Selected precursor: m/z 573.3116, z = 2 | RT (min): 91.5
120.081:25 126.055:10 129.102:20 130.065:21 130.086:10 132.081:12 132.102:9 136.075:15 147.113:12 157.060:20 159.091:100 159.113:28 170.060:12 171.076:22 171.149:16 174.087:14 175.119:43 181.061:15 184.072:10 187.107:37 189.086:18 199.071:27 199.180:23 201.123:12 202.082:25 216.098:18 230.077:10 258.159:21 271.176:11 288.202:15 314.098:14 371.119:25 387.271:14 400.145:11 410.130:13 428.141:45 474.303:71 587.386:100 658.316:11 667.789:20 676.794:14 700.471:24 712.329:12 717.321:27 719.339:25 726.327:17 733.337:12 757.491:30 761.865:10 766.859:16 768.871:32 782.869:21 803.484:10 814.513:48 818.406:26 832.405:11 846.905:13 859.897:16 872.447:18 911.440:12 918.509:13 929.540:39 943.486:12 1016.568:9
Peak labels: {"175.119": "y1", "288.202": "y2", "387.271": "y3", "474.303": "y4", "587.386": "y5", "700.471": "y6", "757.491": "y7", "814.513": "y8", "929.540": "y9", "1016.568": "y10", "271.176": "y2-NH3", "199.071": "b2-H2O", "314.098": "b3-H2O", "371.119": "b4-H2O", "428.141": "b5-H2O", "189.086": "a2", "230.077": "internal DGG"}
Match: ESDGGLLSVLR
Estimated confidence: 0.99
Modifications: none
Elemental formula: C48H84N14O18
Calculated mass: 1144.6088 Da
Error: -0.1 ppm
Intensity explained: 38%
Backbone bonds with an ion: 10 of 10
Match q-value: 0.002
Protein match: Mitochondrial glycoprotein (AXG93_3040s1180, A0A176VZR4)
Residues: 68-78
Observed mass: 1144.609 Da

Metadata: The analysed material came from Marchantia polymorpha. Digestion enzyme: trypsin. Tandem mass spectra were obtained on Orbitrap Exploris 480 by means of HCD fragmentation.